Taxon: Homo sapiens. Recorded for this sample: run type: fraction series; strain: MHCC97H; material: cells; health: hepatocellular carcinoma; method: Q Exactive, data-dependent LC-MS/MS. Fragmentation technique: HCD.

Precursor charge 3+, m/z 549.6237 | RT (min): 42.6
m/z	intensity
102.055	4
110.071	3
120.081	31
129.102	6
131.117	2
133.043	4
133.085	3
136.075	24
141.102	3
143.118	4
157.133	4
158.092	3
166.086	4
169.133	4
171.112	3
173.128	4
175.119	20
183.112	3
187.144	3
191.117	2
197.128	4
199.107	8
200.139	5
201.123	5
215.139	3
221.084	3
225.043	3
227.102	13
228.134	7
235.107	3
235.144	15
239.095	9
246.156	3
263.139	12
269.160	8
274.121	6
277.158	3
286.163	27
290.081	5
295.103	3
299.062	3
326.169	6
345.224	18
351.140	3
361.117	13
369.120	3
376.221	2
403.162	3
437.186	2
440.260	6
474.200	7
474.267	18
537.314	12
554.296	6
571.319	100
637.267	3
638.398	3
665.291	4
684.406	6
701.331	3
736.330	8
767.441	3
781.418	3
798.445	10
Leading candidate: VYLC[Carbamidomethyl]EALNLPEVAR
Est. probability: 99%
Other possibilities: none
Molecular formula: C73H119N19O22S
Intensity explained: 71%
Backbone bonds with an ion: 11 of 13
Species: Homo sapiens
Ion assignments:
m/z 571.319: y5
m/z 286.163: y5++
m/z 136.075: imm. Y
m/z 175.119: y1
m/z 474.267: y4
m/z 345.224: y3
m/z 235.144: a2
m/z 227.102: int(PE)
m/z 361.117: int(C[Carbamidomethyl]EA)
m/z 263.139: b2
m/z 798.445: y7
m/z 736.330: b6
m/z 199.107: int(PE-CO)
m/z 228.134: int(LN)
m/z 474.200: int(LC[Carbamidomethyl]EA)
m/z 554.296: y5-NH3
m/z 274.121: int(LC[Carbamidomethyl])
m/z 684.406: y6
m/z 326.169: int(PEV)
m/z 290.081: int(C[Carbamidomethyl]E)
m/z 200.139: int(LN-CO)
m/z 102.055: imm. E
m/z 133.043: imm. C(cam)
m/z 665.291: b5
m/z 143.118: int(VA-CO)
m/z 277.158: y5-H2O++
m/z 246.156: y2
m/z 171.112: int(VA)
m/z 158.092: y1-NH3
m/z 781.418: y7-NH3
m/z 403.162: int(LC[Carbamidomethyl]E)
m/z 376.221: b3
m/z 437.186: int(YLC[Carbamidomethyl])